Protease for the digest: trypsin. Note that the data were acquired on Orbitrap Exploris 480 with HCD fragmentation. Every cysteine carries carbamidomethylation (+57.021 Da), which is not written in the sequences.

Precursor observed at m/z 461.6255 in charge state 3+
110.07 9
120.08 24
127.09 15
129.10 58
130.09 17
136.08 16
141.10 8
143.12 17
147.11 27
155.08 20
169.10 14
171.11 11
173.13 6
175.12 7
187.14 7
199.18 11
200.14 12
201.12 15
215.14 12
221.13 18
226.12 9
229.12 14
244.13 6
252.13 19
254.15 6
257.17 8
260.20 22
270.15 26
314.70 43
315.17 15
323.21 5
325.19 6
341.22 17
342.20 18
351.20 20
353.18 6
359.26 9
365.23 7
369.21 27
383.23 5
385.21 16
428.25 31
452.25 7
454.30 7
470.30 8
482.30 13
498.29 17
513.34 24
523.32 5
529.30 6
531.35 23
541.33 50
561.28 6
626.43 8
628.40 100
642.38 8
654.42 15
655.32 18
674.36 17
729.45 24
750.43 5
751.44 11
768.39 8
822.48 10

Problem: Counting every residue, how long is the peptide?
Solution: Residues: 13.

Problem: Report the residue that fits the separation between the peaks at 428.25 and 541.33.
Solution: Measured gap 113.08 versus residue mass 113.08: a match to leucine or isoleucine (L/I).

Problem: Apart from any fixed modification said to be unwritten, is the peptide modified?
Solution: Negative.

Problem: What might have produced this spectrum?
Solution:
  AKDLIITPATVLK	almost certain

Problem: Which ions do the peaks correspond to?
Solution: 129.10: y1-H2O | 130.09: y1-NH3 | 141.10: PA-CO internal | 147.11: y1 | 169.10: PA internal | 173.13: TV-CO internal | 187.14: IT-CO internal | 200.14: b2 | 201.12: TV internal | 215.14: IT internal | 229.12: DL internal | 244.13: KD internal | 252.13: TPA-H2O internal | 257.17: y5-H2O(2+) | 260.20: y2 | 270.15: TPA internal | 314.70: y6(2+) | 315.17: b3 | 342.20: DLI internal | 359.26: y3 | 365.23: y7(2+) | 369.21: PATV internal | 383.23: ITPA internal | 428.25: b4 | 482.30: PATVL internal | 513.34: y5-H2O | 523.32: b5-H2O | 531.35: y5 | 541.33: b5 | 626.43: a6 | 628.40: y6 | 654.42: b6 | 729.45: y7

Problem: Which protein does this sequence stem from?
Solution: Branched-chain-amino-acid aminotransferase, cytosolic (Bcat1, P24288), residues 27 to 39.